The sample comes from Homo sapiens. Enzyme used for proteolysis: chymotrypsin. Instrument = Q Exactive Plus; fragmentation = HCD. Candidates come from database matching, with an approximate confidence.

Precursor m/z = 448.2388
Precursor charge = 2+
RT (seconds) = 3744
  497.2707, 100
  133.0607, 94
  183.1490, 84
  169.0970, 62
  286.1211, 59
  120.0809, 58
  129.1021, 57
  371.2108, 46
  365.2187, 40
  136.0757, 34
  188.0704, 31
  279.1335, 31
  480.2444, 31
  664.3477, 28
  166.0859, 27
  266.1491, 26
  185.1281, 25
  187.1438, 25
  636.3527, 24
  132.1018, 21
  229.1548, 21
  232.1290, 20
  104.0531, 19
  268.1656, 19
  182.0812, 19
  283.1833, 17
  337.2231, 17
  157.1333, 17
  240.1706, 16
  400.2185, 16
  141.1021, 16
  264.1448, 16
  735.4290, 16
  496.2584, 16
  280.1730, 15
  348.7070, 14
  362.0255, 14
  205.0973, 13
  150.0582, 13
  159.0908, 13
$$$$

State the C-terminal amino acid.
It is asparagine (N).

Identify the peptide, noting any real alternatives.
MGPIPPAVN [almost certain]

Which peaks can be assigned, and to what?
* 133.0607 = y(1)
* 232.1290 = y(2)
* 400.2185 = y(4)
* 497.2707 = y(5)
* 286.1211 = b(3)
* 496.2584 = b(5)
* 664.3477 = b(7)
* 480.2444 = y(5)-NH3
* 636.3527 = a(7)
* 266.1491 = internal PPA
* 268.1656 = internal GPI
* 365.2187 = internal GPIP
* 104.0531 = M immonium